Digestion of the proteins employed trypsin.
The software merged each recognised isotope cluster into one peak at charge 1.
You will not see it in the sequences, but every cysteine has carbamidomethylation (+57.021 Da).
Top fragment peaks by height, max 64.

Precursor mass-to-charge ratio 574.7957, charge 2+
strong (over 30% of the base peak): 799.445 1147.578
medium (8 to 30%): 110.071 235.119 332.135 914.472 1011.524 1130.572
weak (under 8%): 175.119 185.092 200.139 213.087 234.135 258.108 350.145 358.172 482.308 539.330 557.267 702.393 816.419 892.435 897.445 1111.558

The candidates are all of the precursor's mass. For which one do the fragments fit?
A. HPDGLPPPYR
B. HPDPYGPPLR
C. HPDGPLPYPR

B, namely HPDPYGPPLR. Counting the matched b and y ions gives 6 for A, 9 for B and 6 for C.

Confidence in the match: very strong, 99%
Matched peaks:
175.119: y1 +R
482.308: y4 +PPL
539.330: y5 +G
702.393: y6 +Y
799.445: y7 +P
914.472: y8 +D
1011.524: y9 +P
235.119: b2 +HP
350.145: b3 +D
897.445: y8-NH3
332.135: b3-H2O
185.092: internal PD-CO
213.087: internal PD
110.071: immonium H